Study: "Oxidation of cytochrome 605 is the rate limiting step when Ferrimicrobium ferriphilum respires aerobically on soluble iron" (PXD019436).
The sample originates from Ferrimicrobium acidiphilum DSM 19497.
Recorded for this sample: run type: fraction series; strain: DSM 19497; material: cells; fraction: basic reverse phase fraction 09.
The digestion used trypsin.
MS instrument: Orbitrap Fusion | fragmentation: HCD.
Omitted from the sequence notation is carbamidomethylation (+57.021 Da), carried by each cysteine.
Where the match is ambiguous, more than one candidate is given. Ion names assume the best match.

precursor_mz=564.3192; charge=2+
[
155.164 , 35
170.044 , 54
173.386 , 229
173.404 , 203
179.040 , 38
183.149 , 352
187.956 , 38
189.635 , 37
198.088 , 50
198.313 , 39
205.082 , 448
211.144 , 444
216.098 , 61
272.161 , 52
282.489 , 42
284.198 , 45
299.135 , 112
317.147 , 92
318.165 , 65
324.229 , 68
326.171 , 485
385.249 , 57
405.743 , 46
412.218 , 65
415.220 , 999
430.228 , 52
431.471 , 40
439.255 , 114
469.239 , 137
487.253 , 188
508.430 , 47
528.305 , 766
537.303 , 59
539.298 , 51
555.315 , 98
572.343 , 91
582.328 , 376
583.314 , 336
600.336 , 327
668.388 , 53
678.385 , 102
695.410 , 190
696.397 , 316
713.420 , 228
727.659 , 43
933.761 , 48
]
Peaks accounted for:
int. IP-CO 183.149
b2-H2O 198.088
y2 205.082
int. IP 211.144
b2 216.098
int. TIG 272.161
int. IGI 284.198
b3-H2O 299.135
b3 317.147
y3 318.165
int. IIP 324.229
int. PID 326.171
b4-H2O 412.218
y4 415.220
b4 430.228
int. IPID 439.255
b5-H2O 469.239
b5 487.253
y5 528.305
precursor-H2O++ 555.315
a6 572.343
b6-H2O 582.328
b6-NH3 583.314
b6 600.336
b7-H2O 695.410
b7-NH3 696.397
b7 713.420
ID: TNTIGIIPIDA [confident, 99%]
Formula: C50H86N12O17; Calculated mass: 1126.6234 Da; Precursor mass error: +0.4 ppm; Cleavages seen: 8 of 10; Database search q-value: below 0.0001; From protein: DNA-directed RNA polymerase subunit alpha (rpoA, A0A0D8FWV2); Residues: 156-166; Protein's organism: Ferrimicrobium acidiphilum; Observed mass: 1126.624 Da; Peptide ends: one end was not made by the enzyme; Residues whose order the peaks leave open: T1-N2, D10-A11